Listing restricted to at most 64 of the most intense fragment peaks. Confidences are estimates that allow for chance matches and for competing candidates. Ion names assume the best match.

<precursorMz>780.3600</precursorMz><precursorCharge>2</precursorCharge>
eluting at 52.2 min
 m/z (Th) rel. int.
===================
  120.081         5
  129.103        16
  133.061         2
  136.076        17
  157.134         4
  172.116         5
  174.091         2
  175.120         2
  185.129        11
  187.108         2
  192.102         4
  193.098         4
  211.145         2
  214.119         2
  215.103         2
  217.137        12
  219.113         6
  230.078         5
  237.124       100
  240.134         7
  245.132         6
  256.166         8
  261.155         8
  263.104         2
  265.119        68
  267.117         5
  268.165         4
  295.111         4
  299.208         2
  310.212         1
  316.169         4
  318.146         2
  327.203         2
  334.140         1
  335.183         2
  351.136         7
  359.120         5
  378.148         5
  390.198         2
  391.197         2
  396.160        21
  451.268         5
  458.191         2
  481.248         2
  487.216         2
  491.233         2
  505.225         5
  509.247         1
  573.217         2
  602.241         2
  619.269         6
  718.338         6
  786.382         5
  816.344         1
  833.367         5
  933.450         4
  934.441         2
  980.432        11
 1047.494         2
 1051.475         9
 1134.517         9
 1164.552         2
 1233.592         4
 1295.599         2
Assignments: 120.081 -> F immonium | 133.061 -> y1 | 136.076 -> Y immonium | 157.134 -> LA-CO internal | 185.129 -> LA internal | 187.108 -> DV-CO internal | 214.119 -> VN internal | 215.103 -> DV internal | 217.137 -> ML-CO internal | 219.113 -> AF internal | 230.078 -> ND internal | 237.124 -> a2 | 245.132 -> ML internal | 261.155 -> y2 | 263.104 -> FD internal | 265.119 -> b2 | 267.117 -> YM-CO internal | 295.111 -> YM internal | 316.169 -> MLA internal | 334.140 -> AFD internal | 359.120 -> NDE internal | 378.148 -> b3-H2O | 390.198 -> y3 | 396.160 -> b3 | 458.191 -> VNDE internal | 481.248 -> a4 | 487.216 -> y4-H2O | 491.233 -> b4-H2O | 505.225 -> y4 | 509.247 -> b4 | 602.241 -> y5-NH3 | 619.269 -> y5 | 718.338 -> y6 | 816.344 -> y7-NH3 | 833.367 -> y7 | 980.432 -> y8 | 1051.475 -> y9 | 1164.552 -> y10 | 1295.599 -> y11
Best match: TYMLAFDVNDEKN
Confidence: very high
Protein match: Alpha-1-acid glycoprotein 1 (ORM1, P02763); Species: Homo sapiens; Residues whose order the peaks leave open: T1-Y2

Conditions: The sample material stems from Homo sapiens. Ions fragmented via HCD.